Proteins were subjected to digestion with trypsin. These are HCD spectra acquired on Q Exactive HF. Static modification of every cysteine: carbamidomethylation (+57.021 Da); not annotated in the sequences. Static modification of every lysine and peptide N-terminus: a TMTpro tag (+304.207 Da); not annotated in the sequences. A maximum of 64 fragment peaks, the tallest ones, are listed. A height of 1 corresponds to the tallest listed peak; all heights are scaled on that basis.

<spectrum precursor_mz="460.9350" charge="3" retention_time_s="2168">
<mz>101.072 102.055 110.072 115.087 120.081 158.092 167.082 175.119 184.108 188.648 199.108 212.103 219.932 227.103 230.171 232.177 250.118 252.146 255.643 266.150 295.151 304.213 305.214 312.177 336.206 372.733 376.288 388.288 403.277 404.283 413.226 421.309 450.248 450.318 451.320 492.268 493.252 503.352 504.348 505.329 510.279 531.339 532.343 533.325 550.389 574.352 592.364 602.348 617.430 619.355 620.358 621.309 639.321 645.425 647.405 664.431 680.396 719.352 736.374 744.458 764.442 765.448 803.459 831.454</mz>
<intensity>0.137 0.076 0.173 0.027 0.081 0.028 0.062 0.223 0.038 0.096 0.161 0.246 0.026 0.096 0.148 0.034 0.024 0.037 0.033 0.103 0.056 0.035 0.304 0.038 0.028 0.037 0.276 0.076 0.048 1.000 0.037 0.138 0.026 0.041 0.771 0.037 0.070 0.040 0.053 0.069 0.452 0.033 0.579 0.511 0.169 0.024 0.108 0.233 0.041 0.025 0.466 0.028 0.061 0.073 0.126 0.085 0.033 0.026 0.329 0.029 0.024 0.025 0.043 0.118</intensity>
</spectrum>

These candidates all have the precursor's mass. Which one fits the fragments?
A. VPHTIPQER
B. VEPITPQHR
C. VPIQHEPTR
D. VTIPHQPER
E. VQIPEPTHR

Option E.

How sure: confident, 99%
Explained peaks: {"immonium Q": 101.07, "immonium E": 102.06, "immonium H": 110.07, "y1-NH3": 158.09, "y1": 175.12, "internal PT": 199.11, "internal PE": 227.10, "y4++": 255.64, "y2-NH3": 295.15, "tag ion": 305.21, "y2": 312.18, "a1": 376.29, "b1": 404.28, "y3": 413.23, "y4-H2O": 492.27, "y4-NH3": 493.25, "a2": 504.35, "y4": 510.28, "b2": 532.34, "a3": 617.43, "y5-H2O": 621.31, "y5": 639.32, "b3": 645.43, "y6-NH3": 719.35, "y6": 736.37, "y7-H2O": 831.45}